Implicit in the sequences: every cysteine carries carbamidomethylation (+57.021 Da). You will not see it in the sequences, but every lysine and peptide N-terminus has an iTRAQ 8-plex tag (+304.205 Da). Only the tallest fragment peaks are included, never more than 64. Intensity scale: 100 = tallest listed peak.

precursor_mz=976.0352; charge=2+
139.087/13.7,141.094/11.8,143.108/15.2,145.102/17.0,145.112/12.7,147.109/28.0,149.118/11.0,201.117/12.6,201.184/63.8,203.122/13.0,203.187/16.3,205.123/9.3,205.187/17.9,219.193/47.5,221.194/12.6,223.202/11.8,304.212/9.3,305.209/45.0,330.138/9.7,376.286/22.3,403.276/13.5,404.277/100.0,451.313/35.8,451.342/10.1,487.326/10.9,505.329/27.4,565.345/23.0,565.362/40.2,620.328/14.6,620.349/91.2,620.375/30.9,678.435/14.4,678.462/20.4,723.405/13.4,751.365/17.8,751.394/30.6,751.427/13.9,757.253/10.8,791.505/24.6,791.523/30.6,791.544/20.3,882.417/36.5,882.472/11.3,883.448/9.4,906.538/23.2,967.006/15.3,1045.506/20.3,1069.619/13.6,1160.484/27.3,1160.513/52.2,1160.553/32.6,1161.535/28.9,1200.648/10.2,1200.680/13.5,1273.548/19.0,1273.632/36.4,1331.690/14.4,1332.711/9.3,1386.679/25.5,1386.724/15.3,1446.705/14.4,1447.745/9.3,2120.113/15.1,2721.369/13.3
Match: VTDMMYDLINK [0.99]
Monoisotopic mass: 1950.0416 Da
Cleavages seen: 10 of 10
Observed mass: 1950.056 Da
Interpreted peaks:
404.277 b1
620.349 b3
1160.513 b7
305.209 whole tag
565.362 y2
882.417 b5
1273.632 b8
451.313 y1
791.523 y4
751.394 b4
505.329 b2
1386.679 b9
906.538 y5
376.286 a1
1045.506 b6
967.006 precursor-H2O^2
678.435 y3
1331.690 y8
1446.705 y9
1069.619 y6
487.326 b2-H2O
1200.648 y7

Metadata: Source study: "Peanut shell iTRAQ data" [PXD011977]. This one is from Arachis hypogaea. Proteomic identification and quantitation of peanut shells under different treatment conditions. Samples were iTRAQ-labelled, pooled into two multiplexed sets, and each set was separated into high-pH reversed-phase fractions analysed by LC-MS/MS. The sample: run type: fraction series; material: shell; extract: high-pH reversed-phase peptide fraction; itraq channels: mixed treatment conditions. Proteins were proteolysed with trypsin. The peptides were measured on TripleTOF 5600.